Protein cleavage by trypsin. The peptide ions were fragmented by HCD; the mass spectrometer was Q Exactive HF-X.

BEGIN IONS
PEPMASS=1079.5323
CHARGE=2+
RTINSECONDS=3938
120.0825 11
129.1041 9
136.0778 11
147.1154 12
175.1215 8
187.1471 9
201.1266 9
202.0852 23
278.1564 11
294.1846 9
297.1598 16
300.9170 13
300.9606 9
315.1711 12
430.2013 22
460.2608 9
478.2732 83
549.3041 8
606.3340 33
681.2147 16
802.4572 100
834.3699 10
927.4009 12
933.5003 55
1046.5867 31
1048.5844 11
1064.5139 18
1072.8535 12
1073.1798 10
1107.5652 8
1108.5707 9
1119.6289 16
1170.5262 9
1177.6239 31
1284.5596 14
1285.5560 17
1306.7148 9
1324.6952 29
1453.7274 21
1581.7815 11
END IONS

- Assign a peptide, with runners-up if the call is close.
    NSIDFQEFMIMPVGAPSFK 0.99

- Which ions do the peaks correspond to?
  immonium F at 120.08, y1-H2O at 129.10, y1 at 147.12, internal SI at 201.13, b2 at 202.09, y2 at 294.18, b3-H2O at 297.16, b3 at 315.17, b4 at 430.20, y4-H2O at 460.26, y4 at 478.27, y5 at 549.30, y6 at 606.33, y8 at 802.46, b7 at 834.37, y9 at 933.50, y10 at 1046.59, y11 at 1177.62, y12 at 1324.70, y13 at 1453.73, y14 at 1581.78

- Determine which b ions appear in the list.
  b2, b3, b4 and b7.

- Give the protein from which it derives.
  Enolase (eno, A0A1D2K5L8, Brochothrix thermosphacta), residues 158 to 176.

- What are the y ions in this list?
  y1, y2, y4, y5, y6, y8, y9, y10, y11, y12, y13 and y14.

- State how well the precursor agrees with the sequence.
  The deviation from the calculated m/z of 1079.5210 is +10.5 ppm.